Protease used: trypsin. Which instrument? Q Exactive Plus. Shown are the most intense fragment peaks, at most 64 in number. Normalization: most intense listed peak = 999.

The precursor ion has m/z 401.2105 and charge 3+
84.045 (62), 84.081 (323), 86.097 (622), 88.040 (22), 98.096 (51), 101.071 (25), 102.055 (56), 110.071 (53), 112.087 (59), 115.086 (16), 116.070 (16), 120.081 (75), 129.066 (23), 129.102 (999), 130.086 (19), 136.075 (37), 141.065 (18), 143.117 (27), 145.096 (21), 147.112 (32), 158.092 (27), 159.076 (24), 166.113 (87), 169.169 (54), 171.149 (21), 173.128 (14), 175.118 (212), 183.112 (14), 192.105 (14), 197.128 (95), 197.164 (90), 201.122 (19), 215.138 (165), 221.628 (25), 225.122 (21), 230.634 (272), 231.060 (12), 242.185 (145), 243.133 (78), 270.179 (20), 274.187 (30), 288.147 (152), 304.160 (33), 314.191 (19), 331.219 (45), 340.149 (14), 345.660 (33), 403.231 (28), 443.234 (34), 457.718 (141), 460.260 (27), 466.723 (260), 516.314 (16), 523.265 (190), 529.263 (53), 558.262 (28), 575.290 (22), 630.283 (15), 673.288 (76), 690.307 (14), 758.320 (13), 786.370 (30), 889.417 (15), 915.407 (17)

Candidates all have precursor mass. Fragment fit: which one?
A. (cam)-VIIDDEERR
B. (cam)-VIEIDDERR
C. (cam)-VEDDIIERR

B; (cam)-VIEIDDERR. b and y ions with a match: 8 for A, 12 for B and 6 for C.

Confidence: fairly confident
Ions assigned: {"84.045": "immonium E-H2O", "86.097": "immonium L/I", "88.040": "immonium D", "102.055": "immonium E", "112.087": "immonium R-NH3", "129.102": "a1", "158.092": "y1-NH3", "166.113": "y2(2+)", "175.118": "y1", "215.138": "internal-IE-CO", "221.628": "y3-H2O(2+)", "225.122": "internal-IE-H2O", "230.634": "y3(2+)", "231.060": "internal-DD", "242.185": "a2", "243.133": "internal-IE", "270.179": "b2", "288.147": "y4(2+)", "314.191": "y2-NH3", "331.219": "y2", "345.660": "y5(2+)", "443.234": "y3-NH3", "457.718": "y7-H2O(2+)", "460.260": "y3", "466.723": "y7(2+)", "523.265": "y8(2+)", "558.262": "y4-NH3", "575.290": "y4", "673.288": "y5-NH3", "690.307": "y5", "786.370": "y6-NH3", "915.407": "y7-NH3"}